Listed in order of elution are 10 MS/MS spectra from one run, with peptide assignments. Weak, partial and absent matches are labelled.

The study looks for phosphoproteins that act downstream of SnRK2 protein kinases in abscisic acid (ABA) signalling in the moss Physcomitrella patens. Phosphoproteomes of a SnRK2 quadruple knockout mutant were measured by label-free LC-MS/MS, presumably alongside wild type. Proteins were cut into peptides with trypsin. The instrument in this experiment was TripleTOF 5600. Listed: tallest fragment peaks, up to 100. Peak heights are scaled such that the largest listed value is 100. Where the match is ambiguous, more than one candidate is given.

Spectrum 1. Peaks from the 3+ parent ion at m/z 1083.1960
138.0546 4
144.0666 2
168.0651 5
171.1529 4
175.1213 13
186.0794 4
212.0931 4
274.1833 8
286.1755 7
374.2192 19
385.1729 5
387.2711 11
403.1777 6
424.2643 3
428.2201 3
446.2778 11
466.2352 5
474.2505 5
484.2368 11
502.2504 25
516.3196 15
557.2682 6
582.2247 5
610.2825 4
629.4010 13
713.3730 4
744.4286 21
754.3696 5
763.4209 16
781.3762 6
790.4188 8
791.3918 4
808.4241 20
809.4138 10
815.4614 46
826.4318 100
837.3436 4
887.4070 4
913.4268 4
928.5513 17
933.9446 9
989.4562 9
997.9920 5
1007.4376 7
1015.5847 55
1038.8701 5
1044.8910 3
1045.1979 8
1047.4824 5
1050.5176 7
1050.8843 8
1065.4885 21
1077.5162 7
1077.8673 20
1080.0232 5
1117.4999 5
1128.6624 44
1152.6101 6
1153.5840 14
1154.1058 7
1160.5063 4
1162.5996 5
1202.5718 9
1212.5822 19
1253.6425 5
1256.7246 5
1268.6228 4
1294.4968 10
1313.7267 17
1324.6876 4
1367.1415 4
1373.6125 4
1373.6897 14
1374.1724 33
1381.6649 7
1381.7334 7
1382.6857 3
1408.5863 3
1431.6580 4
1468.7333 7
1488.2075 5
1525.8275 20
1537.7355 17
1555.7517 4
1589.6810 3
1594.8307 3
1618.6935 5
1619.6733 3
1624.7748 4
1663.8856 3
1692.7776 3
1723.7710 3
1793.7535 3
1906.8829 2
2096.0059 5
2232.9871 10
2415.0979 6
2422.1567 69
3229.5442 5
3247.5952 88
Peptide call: VVSSEPNLPTQTQSSS[Phospho]PDGQLSIADLELVR (medium) or VVSSEPNLPTQTQSS[Phospho]SPDGQLSIADLELVR (very low)
The site of the modification is ambiguous.
Fragment matches, taking the likeliest candidate: 175.1213 -> y1 | 274.1833 -> y2 | 286.1755 -> b3 | 387.2711 -> y3 | 484.2368 -> b5-18 | 502.2504 -> b5 | 516.3196 -> y4 | 629.4010 -> y5 | 744.4286 -> y6 | 763.4209 -> y14(2+) | 808.4241 -> b8-18 | 809.4138 -> b8-17 | 815.4614 -> y7 | 826.4318 -> b8 | 928.5513 -> y8 | 933.9446 -> y17(2+) | 989.4562 -> y18-17(2+) | 997.9920 -> y18(2+) | 1015.5847 -> y9 | 1050.5176 -> p-98(3+) | 1077.5162 -> p-17(3+) | 1128.6624 -> y10 | 1152.6101 -> b11 | 1162.5996 -> y22-98(2+) | 1202.5718 -> y22-18(2+) | 1253.6425 -> b12 | 1256.7246 -> y11 | 1313.7267 -> y12 | 1324.6876 -> y25-98(2+) | 1373.6897 -> y25(2+) | 1468.7333 -> b14 | 1525.8275 -> y14 | 1537.7355 -> b15-18 | 1555.7517 -> b15 | 1594.8307 -> y15-98 | 1624.7748 -> b16-98 | 2096.0059 -> y19 | 2232.9871 -> b21 | 2415.0979 -> b23-18 | 2422.1567 -> y22 | 3247.5952 -> p

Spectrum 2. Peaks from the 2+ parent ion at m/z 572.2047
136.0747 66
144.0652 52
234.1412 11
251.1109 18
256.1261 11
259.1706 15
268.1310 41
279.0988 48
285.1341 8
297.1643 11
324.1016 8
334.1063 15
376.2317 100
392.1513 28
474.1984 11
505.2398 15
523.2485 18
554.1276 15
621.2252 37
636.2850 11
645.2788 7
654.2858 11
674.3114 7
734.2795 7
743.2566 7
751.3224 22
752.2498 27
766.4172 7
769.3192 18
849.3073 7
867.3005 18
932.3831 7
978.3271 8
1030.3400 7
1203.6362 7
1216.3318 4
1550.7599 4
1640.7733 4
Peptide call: [Acetyl]-AYDMGYS[Phospho]SK (medium) or [Acetyl]-AYDMGYSS[Phospho]K (very low)
The site of the modification is ambiguous.
Fragment matches, taking the likeliest candidate: 136.0747 -> immonium Y | 234.1412 -> y2 | 392.1513 -> b3 | 523.2485 -> y5-98 | 621.2252 -> y5 | 654.2858 -> y6-98 | 743.2566 -> b6 | 752.2498 -> y6 | 769.3192 -> y7-98 | 867.3005 -> y7 | 932.3831 -> y8-98 | 1030.3400 -> y8

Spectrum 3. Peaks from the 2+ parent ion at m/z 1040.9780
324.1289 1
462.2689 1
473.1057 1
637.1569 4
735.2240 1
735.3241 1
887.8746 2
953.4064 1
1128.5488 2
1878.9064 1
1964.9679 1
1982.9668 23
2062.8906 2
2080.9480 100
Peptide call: SDS[Phospho]RLSNLPENGQPAYPR (very low) or SDSRLS[Phospho]NLPENGQPAYPR (very low) or S[Phospho]DSRLSNLPENGQPAYPR (very low)
The site of the modification is ambiguous.
Fragment matches, taking the likeliest candidate: 953.4064 -> b8 | 1128.5488 -> y10 | 1878.9064 -> y16 | 2080.9480 -> p

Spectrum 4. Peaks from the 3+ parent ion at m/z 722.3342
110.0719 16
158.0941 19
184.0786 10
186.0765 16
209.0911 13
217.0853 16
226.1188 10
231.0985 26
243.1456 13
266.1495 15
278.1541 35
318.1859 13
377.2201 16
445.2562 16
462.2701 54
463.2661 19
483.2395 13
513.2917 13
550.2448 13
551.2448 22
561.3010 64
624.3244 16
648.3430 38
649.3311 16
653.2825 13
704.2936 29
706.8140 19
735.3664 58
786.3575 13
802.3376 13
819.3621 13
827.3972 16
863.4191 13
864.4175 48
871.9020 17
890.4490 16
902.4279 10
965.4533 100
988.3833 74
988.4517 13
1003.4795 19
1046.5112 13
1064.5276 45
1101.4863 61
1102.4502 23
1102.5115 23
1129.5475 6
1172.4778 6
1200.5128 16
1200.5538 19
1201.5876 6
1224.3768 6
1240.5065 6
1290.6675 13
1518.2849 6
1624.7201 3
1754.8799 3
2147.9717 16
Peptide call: NAGS[Phospho]THPTAALVTESSPSVMK (low) or NAGST[Phospho]HPTAALVTESSPSVMK (very low) or NAGSTHPT[Phospho]AALVTESSPSVMK (very low)
The site of the modification is ambiguous.
Fragment matches, taking the likeliest candidate: 110.0719 -> immonium H | 158.0941 -> a2 | 231.0985 -> internal TE | 278.1541 -> y2 | 377.2201 -> y3 | 483.2395 -> y9(2+) | 550.2448 -> b6-98 | 551.2448 -> b11(2+) | 561.3010 -> y5 | 648.3430 -> y6 | 706.8140 -> b14-18(2+) | 735.3664 -> y7 | 819.3621 -> b9-98 | 864.4175 -> y8 | 965.4533 -> y9 | 988.3833 -> b10 | 1003.4795 -> b11-98 | 1046.5112 -> y10-18 | 1064.5276 -> y10 | 1101.4863 -> b11 | 1200.5538 -> b12

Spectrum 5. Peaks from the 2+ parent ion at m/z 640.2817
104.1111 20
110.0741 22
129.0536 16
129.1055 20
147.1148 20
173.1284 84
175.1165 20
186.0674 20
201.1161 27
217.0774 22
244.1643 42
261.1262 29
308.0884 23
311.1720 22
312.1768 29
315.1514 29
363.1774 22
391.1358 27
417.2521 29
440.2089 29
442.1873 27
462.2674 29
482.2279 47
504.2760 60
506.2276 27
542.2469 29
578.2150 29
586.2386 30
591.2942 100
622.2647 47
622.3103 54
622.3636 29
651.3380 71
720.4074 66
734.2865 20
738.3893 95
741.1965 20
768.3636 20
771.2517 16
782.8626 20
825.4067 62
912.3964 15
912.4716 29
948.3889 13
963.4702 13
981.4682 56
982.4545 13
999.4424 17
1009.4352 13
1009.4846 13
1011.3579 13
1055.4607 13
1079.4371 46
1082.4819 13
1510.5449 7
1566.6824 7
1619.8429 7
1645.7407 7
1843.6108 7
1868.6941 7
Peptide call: SLSS[Phospho]SSFSIER (medium) or SLS[Phospho]SSSFSIER (very low)
The site of the modification is ambiguous.
Fragment matches, taking the likeliest candidate: 173.1284 -> a2 | 175.1165 -> y1 | 417.2521 -> y3 | 504.2760 -> y4 | 591.2942 -> p-98(2+) | 651.3380 -> y5 | 738.3893 -> y6 | 825.4067 -> y7 | 981.4682 -> y9-98 | 1079.4371 -> y9

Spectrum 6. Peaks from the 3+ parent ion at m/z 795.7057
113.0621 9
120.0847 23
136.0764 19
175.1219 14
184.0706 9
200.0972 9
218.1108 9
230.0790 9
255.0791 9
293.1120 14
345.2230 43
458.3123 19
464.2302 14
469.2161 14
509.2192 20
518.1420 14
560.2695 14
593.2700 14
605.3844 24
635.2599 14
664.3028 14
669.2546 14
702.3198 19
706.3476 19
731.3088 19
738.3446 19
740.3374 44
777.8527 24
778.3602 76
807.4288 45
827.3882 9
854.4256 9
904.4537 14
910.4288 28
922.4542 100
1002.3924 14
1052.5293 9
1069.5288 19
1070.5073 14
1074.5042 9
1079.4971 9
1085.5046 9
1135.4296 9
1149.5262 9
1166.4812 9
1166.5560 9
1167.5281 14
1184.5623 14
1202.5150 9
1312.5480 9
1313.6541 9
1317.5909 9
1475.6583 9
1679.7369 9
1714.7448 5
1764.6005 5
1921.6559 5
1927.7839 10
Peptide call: YTQALEGFYENFDSDFIGIR (high)
Chemical formula: C110H153N25O35 | Calculated mass: 2384.0961 Da | Precursor error: -0.3 ppm | Bond coverage: 10 of 19 | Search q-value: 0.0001
Fragment matches: 136.0764 -> immonium Y | 175.1219 -> y1 | 293.1120 -> internal YE | 345.2230 -> y3 | 458.3123 -> y4 | 560.2695 -> b5-17 | 605.3844 -> y5 | 706.3476 -> b6 | 738.3446 -> y12(2+) | 807.4288 -> y7 | 904.4537 -> y8-18 | 910.4288 -> b8 | 922.4542 -> y8 | 1069.5288 -> y9 | 1166.5560 -> y10-17 | 1202.5150 -> b10 | 1475.6583 -> y12 | 1679.7369 -> y14 | 1927.7839 -> b16

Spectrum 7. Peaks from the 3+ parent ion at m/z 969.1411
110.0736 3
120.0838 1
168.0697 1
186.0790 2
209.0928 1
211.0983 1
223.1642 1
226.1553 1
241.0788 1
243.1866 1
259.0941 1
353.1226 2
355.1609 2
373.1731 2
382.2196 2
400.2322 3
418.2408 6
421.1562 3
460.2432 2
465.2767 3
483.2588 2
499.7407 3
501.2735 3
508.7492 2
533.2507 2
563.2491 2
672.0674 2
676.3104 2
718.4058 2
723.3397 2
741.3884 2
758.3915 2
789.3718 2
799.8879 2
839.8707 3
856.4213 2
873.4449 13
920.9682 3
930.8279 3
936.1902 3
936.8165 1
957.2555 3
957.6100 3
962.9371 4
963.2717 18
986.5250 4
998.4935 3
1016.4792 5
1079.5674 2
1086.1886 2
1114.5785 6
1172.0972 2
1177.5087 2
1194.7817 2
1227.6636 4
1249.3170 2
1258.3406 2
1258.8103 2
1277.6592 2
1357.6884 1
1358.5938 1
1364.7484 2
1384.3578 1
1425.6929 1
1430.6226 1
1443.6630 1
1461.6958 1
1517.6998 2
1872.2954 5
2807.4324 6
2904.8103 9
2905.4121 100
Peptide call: KGS[Phospho]PLPSSYTLDSQHIQIPTSQPTSR (fairly high)
Chemical formula: C122H198N35O45P | Calculated mass: 2904.4019 Da | Precursor error: -0.1 ppm | Bond coverage: 8 of 25 | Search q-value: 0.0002
Fragment matches: 110.0736 -> immonium H | 353.1226 -> b3 | 460.2432 -> y4 | 465.2767 -> b5-98 | 563.2491 -> b5 | 758.3915 -> y7-18 | 839.8707 -> b15(2+) | 856.4213 -> y8-17 | 873.4449 -> y8 | 986.5250 -> y9 | 1114.5785 -> y10 | 1172.0972 -> y21(2+) | 1227.6636 -> y11 | 1364.7484 -> y12 | 2905.4121 -> p

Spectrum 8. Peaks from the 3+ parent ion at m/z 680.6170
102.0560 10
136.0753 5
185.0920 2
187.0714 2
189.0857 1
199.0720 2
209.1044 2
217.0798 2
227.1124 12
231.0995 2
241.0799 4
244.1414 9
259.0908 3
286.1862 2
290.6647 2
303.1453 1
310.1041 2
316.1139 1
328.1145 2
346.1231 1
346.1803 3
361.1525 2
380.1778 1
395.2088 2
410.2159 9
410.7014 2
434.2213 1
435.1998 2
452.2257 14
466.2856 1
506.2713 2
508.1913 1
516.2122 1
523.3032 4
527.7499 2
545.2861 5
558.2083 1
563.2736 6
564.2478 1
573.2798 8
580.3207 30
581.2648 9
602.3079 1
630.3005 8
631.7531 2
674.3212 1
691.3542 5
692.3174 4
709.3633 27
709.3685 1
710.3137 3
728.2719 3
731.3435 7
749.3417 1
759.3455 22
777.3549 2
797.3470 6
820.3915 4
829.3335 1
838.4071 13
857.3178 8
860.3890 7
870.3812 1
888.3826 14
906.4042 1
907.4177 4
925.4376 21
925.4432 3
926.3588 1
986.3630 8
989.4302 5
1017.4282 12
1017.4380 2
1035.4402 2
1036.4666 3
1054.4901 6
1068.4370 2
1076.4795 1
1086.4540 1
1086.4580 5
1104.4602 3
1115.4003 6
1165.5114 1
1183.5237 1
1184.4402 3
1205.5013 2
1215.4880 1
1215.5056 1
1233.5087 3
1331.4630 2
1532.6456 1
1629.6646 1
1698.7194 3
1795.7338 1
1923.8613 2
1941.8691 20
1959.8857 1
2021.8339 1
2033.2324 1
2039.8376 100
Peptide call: SRPS[Phospho]YGEEESEEGGYRK (high)
Chemical formula: C81H123N24O36P | Calculated mass: 2038.8269 Da | Precursor error: +1.1 ppm | Bond coverage: 11 of 16
Fragment matches: 102.0560 -> immonium E | 136.0753 -> immonium Y | 187.0714 -> internal GE | 189.0857 -> internal ES-28 | 199.0720 -> internal ES-18 | 217.0798 -> internal ES | 227.1124 -> b2-17 | 231.0995 -> internal EE-28 | 241.0799 -> internal EE-18 | 244.1414 -> b2 | 259.0908 -> internal EE | 286.1862 -> y2-17 | 290.6647 -> y5(2+) | 316.1139 -> internal GEE | 328.1145 -> internal EES-18 | 346.1231 -> internal EES | 346.1803 -> y6-18(2+) | 380.1778 -> b7-98(2+) | 410.2159 -> b4-98 | 410.7014 -> y7-18(2+) | 466.2856 -> y3 | 506.2713 -> y4-17 | 508.1913 -> b4 | 523.3032 -> y4 | 527.7499 -> y9(2+) | 558.2083 -> b9(2+) | 573.2798 -> b5-98 | 580.3207 -> y5 | 630.3005 -> b6-98 | 691.3542 -> y6-18 | 709.3633 -> y6 | 728.2719 -> b6 | 759.3455 -> b7-98 | 820.3915 -> y7-18 | 838.4071 -> y7 | 857.3178 -> b7 | 888.3826 -> b8-98 | 907.4177 -> y8-18 | 925.4376 -> y8 | 986.3630 -> b8 | 1017.4282 -> b9-98 | 1036.4666 -> y9-18 | 1054.4901 -> y9 | 1104.4602 -> b10-98 | 1115.4003 -> b9 | 1165.5114 -> y10-18 | 1183.5237 -> y10 | 1184.4402 -> b10-18 | 1233.5087 -> b11-98 | 1331.4630 -> b11 | 1532.6456 -> y13 | 1698.7194 -> y15-98 | 1795.7338 -> b16-98 | 2039.8376 -> p

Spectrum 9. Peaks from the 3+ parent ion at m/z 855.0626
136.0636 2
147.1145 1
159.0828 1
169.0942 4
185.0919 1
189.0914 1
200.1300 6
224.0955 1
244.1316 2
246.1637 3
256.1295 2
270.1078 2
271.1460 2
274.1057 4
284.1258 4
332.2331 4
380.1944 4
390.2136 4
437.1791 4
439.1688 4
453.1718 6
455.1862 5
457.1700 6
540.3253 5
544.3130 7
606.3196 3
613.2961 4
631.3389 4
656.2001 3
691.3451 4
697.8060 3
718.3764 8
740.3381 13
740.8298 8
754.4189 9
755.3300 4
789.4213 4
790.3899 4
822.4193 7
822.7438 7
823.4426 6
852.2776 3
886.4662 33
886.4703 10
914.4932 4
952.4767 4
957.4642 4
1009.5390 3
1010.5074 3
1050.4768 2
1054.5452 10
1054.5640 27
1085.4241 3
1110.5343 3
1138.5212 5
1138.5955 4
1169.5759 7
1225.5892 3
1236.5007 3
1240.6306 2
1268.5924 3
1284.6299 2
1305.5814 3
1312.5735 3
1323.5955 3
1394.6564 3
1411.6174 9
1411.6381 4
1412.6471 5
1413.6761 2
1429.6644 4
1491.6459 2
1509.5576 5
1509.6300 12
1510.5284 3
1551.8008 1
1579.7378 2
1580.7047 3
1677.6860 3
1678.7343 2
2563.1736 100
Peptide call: VGNLRVDS[Phospho]EGESADPAPASSPDGKK (fairly high)
Chemical formula: C102H168N31O44P | Calculated mass: 2562.1599 Da | Precursor error: +2.4 ppm | Bond coverage: 14 of 24 | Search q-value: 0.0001
Fragment matches: 147.1145 -> y1 | 256.1295 -> internal PAS | 270.1078 -> internal PDG | 271.1460 -> b3 | 274.1057 -> internal GES | 284.1258 -> internal ADP | 332.2331 -> y3 | 540.3253 -> b5 | 544.3130 -> y5 | 613.2961 -> b12-98(2+) | 631.3389 -> y6 | 697.8060 -> b13(2+) | 718.3764 -> y7 | 754.4189 -> b7 | 755.3300 -> b14(2+) | 789.4213 -> y8 | 790.3899 -> b16-98(2+) | 822.4193 -> p-98(3+) | 823.4426 -> b8-98 | 886.4662 -> y9 | 952.4767 -> b9-98 | 1050.4768 -> b9 | 1054.5452 -> y11 | 1138.5212 -> y22-17(2+) | 1169.5759 -> y12 | 1225.5892 -> b12-98 | 1240.6306 -> y13 | 1411.6381 -> b14-98 | 1412.6471 -> b14-98 13C | 1491.6459 -> b14-18 | 1509.6300 -> b14 | 1579.7378 -> b16-98 | 1677.6860 -> b16 | 2563.1736 -> p

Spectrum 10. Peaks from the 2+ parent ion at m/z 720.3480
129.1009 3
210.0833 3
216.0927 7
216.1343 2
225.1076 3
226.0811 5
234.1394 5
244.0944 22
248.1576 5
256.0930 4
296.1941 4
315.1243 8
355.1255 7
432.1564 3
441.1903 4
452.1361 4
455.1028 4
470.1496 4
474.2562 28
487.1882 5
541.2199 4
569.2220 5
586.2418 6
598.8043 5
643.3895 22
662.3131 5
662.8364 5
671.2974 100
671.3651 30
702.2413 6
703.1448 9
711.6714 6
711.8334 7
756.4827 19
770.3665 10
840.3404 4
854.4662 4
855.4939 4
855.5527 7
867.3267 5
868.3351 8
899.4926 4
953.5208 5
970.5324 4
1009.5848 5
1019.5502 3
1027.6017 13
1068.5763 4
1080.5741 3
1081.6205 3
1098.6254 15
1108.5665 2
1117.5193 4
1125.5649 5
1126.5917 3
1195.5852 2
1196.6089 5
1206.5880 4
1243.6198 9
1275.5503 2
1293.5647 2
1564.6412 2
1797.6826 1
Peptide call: NEAGDVIGTRIS[Phospho]K (medium) or NEAGDVIGT[Phospho]RISK (very low)
The site of the modification is ambiguous.
Fragment matches, taking the likeliest candidate: 129.1009 -> y1-18 | 216.1343 -> y2-98 | 226.0811 -> b2-18 | 244.0944 -> b2 | 315.1243 -> b3 | 355.1255 -> b4-17 | 470.1496 -> b5-17 | 569.2220 -> b6-17 | 586.2418 -> b6 | 598.8043 -> y11(2+) | 643.3895 -> y6-98 | 671.3651 -> p-98(2+) | 711.8334 -> p-17(2+) | 756.4827 -> y7-98 | 854.4662 -> y7 | 855.5527 -> y8-98 | 953.5208 -> y8 | 1027.6017 -> y10-98 | 1098.6254 -> y11-98 | 1108.5665 -> b11-18 | 1125.5649 -> y10 | 1126.5917 -> b11 | 1195.5852 -> b12-98 | 1196.6089 -> y11 | 1275.5503 -> b12-18 | 1293.5647 -> b12